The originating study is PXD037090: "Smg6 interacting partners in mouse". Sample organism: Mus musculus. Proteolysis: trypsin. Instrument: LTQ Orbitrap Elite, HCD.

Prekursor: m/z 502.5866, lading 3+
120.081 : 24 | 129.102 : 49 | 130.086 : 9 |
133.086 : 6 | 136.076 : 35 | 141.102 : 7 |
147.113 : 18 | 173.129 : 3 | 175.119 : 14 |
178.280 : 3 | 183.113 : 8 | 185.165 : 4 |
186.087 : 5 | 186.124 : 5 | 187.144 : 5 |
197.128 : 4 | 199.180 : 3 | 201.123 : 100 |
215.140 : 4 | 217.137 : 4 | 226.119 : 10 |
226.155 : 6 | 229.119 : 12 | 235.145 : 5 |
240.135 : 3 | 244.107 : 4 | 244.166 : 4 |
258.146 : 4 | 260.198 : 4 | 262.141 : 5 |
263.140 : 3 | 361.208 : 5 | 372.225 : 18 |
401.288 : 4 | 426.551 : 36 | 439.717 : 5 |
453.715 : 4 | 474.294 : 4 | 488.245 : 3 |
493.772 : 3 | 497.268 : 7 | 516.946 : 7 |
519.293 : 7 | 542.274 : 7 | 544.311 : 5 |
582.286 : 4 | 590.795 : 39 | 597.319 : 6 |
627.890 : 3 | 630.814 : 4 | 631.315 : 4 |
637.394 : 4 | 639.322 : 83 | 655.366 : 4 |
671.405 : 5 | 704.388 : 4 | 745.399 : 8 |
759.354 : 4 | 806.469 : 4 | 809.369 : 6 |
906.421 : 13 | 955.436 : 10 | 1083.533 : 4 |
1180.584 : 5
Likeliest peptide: DLPPKFC[Carbamidomethyl]EFPQK (prob. 99%)
Formula: C70H104N16O19S
Precursor mass error: -0.3 ppm
Cleavages seen: 7 of 11
Precursor neutral mass: 1504.738 Da
Stretches of unproven order: D1-L2, F6-E8, P10-Q11
Peak annotations: a2 at 201.123 | y10^2 at 639.322 | y1-H2O at 129.102 | y9^2 at 590.795 | y10^3 at 426.551 | imm(F) at 120.081 | y3 at 372.225 | y1 at 147.113 | b2 at 229.119 | internal-PQ at 226.119 | y7 at 955.436 | y1-NH3 at 130.086 | y8^2 at 542.274 | y4 at 519.293 | internal-PKFC[Carbamidomethyl]EF at 809.369 | internal-PK at 226.155 | y9 at 1180.584 | internal-PPKFC[Carbamidomethyl]E at 759.354 | y5-NH3 at 631.315 | y9-NH3^2 at 582.286 | y8 at 1083.533 | y10-NH3^2 at 630.814 | y2-NH3 at 258.146